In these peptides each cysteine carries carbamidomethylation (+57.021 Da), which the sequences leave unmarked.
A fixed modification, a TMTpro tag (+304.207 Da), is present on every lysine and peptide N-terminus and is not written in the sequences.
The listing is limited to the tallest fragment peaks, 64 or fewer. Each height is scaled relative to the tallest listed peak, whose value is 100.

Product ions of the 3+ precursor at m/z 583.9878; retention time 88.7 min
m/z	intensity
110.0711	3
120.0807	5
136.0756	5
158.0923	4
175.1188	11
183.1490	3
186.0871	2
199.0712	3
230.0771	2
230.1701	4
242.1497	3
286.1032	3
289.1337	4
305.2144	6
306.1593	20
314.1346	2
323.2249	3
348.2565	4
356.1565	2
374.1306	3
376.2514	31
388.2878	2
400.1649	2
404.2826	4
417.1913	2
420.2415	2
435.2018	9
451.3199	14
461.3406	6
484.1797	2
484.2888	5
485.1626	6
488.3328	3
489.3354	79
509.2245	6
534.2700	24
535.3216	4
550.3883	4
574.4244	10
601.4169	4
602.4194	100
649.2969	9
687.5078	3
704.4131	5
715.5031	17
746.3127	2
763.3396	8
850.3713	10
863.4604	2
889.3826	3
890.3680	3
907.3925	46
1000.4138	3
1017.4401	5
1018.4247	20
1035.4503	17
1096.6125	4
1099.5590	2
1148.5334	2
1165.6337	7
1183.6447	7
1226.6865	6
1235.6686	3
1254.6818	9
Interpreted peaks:
158.0923 → y1-NH3
175.1188 → y1
186.0871 → internal QG
230.0771 → internal ND
242.1497 → internal IQ
289.1337 → y2-NH3
305.2144 → tag ion
306.1593 → y2
348.2565 → a1
374.1306 → internal GSND
376.2514 → b1
417.1913 → y3-H2O
435.2018 → y3
461.3406 → a2
489.3354 → b2
509.2245 → y9-H2O++
534.2700 → y4
574.4244 → a3
602.4194 → b3
649.2969 → y5
687.5078 → a4
715.5031 → b4
746.3127 → y6-NH3
763.3396 → y6
850.3713 → y7
889.3826 → y8-H2O
890.3680 → y8-NH3
907.3925 → y8
1017.4401 → y9-H2O
1018.4247 → y9-NH3
1035.4503 → y9
1148.5334 → y10
Best match: ALLIQGSNDVEMR [confident]
Calculated mass: 1748.9416 Da
Protein: Collagen alpha-1(II) chain (Col2a1, P28481)
Protein's organism: Mus musculus
Precursor neutral mass: 1748.942 Da

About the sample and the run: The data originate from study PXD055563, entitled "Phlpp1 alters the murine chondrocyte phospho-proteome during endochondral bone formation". Sample organism: Mus musculus. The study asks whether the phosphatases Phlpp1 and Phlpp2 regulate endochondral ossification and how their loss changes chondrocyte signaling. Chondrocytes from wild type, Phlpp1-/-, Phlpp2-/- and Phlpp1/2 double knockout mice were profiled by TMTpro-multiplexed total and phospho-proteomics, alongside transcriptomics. Experimental condition: material: chondrocytes; extract: total protein (unenriched); fraction: 07. Proteolytic enzyme: trypsin. The peptides were measured on Orbitrap Fusion Lumos.